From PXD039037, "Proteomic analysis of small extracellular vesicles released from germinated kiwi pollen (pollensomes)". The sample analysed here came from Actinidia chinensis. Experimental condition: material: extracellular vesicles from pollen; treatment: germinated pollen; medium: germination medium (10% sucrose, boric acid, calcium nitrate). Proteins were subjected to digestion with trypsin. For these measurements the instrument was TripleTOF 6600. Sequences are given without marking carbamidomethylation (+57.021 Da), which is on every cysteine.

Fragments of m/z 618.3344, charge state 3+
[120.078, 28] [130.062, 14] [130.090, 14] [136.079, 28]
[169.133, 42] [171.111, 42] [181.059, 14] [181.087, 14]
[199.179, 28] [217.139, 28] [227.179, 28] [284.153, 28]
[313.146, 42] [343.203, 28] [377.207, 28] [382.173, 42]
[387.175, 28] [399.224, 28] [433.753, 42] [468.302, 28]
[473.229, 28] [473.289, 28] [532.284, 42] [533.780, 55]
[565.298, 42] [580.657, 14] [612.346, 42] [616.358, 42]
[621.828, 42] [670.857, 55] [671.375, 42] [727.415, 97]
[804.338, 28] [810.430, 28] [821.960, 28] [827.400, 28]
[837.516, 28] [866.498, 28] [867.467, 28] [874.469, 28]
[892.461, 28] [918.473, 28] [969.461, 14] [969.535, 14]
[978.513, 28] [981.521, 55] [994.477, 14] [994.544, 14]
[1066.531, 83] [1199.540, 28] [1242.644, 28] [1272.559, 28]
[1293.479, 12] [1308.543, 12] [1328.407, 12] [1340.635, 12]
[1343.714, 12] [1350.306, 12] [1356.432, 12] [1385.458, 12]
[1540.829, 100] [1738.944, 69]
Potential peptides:
#1 GGPTSLVIFDIHALQER	almost certain
Modifications: none | Formula: C83H133N23O25 | Calculated mass: 1851.9843 Da | Share of listed intensity explained: 34% | Organism: Actinidia chinensis | Neutral mass: 1851.981 Da | Residues whose order the peaks leave open: P3-T4, I8-F9, H12-R17
Fragment ions: 377.207 [y6++]; 866.498 [y7+]; 433.753 [y7++]; 981.521 [y8+]; 670.857 [y11++]; 727.415 [y12++]; 1540.829 [y13+]; 1738.944 [y15+]; 313.146 [b4+]; 612.346 [b7+]; 382.173 [b5-H2O+]; 399.224 [internal PTSL]; 120.078 [Imm-F]